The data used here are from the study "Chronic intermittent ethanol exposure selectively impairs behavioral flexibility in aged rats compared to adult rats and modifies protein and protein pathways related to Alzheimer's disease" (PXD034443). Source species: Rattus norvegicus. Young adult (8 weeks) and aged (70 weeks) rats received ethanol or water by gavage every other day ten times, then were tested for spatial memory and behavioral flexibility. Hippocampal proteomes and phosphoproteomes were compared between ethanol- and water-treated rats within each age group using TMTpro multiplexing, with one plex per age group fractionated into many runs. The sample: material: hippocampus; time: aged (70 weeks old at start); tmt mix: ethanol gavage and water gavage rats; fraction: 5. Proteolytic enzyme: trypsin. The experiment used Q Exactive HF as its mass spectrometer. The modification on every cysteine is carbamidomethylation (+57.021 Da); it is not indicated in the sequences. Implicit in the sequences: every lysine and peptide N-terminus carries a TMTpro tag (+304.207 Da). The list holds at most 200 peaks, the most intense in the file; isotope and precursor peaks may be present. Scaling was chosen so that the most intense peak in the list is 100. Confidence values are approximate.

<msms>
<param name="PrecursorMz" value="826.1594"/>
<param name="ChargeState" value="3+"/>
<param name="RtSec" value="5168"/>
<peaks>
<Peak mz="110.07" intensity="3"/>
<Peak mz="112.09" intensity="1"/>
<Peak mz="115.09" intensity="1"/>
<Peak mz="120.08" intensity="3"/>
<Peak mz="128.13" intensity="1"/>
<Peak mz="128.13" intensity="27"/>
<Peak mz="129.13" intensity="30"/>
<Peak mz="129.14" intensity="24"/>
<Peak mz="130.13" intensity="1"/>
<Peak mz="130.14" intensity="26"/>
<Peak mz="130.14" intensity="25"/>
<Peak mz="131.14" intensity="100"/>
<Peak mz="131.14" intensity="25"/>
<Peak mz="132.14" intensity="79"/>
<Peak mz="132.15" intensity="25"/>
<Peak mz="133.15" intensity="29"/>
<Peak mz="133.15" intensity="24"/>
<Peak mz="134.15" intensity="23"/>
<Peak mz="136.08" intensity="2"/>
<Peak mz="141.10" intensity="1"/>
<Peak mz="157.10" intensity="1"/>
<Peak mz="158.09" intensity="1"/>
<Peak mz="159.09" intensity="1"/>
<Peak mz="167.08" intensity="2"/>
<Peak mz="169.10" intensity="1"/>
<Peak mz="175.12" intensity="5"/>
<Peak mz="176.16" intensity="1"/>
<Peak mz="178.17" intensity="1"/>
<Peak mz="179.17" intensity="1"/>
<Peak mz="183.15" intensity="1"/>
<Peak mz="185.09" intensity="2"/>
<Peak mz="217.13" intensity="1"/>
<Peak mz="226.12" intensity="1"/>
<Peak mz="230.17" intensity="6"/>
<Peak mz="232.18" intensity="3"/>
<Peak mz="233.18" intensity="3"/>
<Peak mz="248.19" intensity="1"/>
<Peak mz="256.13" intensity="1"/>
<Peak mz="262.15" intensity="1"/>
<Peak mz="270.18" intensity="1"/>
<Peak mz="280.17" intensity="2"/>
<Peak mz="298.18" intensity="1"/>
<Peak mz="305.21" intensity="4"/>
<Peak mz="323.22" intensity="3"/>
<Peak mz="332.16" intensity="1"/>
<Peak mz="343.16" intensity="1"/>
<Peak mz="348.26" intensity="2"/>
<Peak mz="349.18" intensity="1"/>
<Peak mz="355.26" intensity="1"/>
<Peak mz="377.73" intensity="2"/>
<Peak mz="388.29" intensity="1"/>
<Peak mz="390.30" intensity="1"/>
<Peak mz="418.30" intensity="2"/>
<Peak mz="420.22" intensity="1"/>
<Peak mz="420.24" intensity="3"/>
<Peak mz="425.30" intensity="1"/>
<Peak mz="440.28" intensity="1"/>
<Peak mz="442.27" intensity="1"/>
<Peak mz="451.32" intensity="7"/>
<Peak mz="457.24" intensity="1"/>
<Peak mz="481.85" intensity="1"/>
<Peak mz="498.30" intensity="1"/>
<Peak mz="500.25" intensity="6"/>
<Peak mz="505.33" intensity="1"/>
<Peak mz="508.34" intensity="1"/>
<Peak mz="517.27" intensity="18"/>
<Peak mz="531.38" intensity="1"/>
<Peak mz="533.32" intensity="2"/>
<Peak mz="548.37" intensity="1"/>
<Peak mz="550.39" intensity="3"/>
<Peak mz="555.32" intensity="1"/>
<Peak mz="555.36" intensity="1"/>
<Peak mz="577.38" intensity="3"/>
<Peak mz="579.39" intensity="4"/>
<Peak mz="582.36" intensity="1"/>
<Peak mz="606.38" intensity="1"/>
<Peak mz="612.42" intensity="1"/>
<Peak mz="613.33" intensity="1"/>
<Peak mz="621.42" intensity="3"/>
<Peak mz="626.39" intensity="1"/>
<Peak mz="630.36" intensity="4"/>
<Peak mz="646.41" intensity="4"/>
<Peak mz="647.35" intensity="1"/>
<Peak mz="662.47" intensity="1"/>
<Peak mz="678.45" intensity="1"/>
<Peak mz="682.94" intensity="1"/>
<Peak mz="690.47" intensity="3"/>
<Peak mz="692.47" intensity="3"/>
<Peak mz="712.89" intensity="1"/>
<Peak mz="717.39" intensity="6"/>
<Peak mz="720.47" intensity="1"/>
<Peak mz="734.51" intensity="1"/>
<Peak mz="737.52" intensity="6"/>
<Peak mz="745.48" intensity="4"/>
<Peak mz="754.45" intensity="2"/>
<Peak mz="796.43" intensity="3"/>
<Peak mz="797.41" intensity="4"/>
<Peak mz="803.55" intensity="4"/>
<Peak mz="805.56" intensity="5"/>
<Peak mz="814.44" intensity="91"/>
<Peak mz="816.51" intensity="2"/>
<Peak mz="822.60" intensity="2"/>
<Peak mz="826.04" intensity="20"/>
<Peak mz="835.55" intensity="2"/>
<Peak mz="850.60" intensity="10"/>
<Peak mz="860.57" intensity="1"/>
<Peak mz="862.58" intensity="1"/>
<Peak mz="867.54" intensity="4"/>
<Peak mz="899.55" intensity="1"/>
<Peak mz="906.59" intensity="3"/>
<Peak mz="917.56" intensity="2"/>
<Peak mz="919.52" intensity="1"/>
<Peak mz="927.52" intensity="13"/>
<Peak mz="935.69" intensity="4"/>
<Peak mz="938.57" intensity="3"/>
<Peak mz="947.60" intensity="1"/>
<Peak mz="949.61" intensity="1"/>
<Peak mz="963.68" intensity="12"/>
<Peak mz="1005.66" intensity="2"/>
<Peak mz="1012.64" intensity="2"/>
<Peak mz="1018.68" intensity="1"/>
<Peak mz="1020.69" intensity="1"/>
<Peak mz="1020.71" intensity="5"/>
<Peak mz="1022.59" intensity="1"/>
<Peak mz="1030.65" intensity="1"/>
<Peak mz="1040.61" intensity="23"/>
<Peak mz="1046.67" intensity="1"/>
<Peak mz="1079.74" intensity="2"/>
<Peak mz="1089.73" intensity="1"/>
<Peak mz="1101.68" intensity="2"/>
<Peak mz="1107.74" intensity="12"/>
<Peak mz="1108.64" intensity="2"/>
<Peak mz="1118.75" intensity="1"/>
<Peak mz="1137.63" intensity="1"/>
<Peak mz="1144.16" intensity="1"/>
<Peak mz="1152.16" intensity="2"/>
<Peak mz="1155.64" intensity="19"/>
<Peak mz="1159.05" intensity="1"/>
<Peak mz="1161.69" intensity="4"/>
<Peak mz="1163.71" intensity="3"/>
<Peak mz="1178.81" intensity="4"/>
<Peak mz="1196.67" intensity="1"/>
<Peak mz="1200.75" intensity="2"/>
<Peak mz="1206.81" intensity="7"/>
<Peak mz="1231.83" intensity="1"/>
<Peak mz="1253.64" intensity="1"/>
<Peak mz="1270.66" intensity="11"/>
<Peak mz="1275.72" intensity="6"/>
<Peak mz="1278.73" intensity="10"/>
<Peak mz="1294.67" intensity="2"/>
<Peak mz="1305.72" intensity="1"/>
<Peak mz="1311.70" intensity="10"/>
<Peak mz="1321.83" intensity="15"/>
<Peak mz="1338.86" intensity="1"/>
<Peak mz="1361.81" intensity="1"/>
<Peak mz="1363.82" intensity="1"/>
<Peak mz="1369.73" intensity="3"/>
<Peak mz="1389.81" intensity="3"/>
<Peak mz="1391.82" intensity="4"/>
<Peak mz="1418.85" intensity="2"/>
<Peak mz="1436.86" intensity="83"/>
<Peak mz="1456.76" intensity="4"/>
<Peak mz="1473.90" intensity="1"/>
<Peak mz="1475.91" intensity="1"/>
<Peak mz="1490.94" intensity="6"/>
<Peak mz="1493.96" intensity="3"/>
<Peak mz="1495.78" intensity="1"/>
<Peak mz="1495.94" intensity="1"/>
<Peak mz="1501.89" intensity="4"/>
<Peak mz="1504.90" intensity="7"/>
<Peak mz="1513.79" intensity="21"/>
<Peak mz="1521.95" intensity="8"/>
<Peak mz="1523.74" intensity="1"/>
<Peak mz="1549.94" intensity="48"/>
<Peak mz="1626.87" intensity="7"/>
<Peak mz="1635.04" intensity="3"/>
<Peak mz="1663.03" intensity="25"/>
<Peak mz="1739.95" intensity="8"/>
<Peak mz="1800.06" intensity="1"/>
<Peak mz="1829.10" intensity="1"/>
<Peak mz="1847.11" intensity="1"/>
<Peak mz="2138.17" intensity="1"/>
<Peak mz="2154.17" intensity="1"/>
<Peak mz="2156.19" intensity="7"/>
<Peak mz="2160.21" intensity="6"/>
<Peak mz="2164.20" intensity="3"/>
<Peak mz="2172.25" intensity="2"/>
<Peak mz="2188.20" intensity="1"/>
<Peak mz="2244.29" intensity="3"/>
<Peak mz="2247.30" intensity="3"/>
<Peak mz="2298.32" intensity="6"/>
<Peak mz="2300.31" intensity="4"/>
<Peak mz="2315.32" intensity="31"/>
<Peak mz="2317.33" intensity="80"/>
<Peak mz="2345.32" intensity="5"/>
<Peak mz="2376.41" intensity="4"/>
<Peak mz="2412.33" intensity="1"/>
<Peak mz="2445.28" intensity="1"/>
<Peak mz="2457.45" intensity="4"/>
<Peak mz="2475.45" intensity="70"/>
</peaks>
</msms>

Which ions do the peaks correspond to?
mz,ion
175.12,y_1+
262.15,y_2+
349.18,y_3+
420.22,y_4+
517.27,y_5+
630.36,y_6+
717.39,y_7+
814.44,y_8+
927.52,y_9+
1040.61,y_10+
1155.64,y_11+
1270.66,y_12+
1369.73,y_13+
1456.76,y_14+
1513.79,y_15+
1626.87,y_16+
1739.95,y_17+
737.52,b_1+
850.60,b_2+
963.68,b_3+
1020.71,b_4+
1107.74,b_5+
1206.81,b_6+
1321.83,b_7+
1436.86,b_8+
1549.94,b_9+
1663.03,b_10+
1847.11,b_12+
158.09,y_1-NH3+
332.16,y_3-NH3+
500.25,y_5-NH3+
613.33,y_6-NH3+
796.43,y_8-H2O+
797.41,y_8-NH3+
1022.59,y_10-H2O+
1137.63,y_11-H2O+
1253.64,y_12-NH3+
1495.78,y_15-H2O+
1089.73,b_5-H2O+
1418.85,b_8-H2O+
1829.10,b_12-H2O+
822.60,a_2+
935.69,a_3+
1079.74,a_5+
1178.81,a_6+
1521.95,a_9+
1635.04,a_10+
141.10,internal-PA-CO
157.10,internal-PS-CO
167.08,internal-PS-H2O
169.10,internal-PA
185.09,internal-PS
256.13,internal-PAS
280.17,internal-LPS-H2O
298.18,internal-LPS
343.16,internal-PASS
112.09,immonium R-NH3
305.21,cleaved tag
128.13,reporter
128.13,reporter
129.13,reporter
129.14,reporter
130.13,reporter
130.14,reporter
130.14,reporter
131.14,reporter
131.14,reporter
132.14,reporter
132.15,reporter
133.15,reporter
133.15,reporter
134.15,reporter

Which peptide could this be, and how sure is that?
- KLIGSVDDLLPSLPASSR | firm

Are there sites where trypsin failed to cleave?
Missed cleavages: 1; C-terminal to K1.

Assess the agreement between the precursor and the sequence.
theoretical_mz=826.1592; error=+0.2 ppm.

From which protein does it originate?
Protein-tyrosine kinase 2-beta (Ptk2b, P70600), residues 919 to 936.

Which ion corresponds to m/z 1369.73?
The peak at m/z 1369.73 comes from y_13+, that is, the last 13 residues (VDDLLPSLPASSR), charge 1+.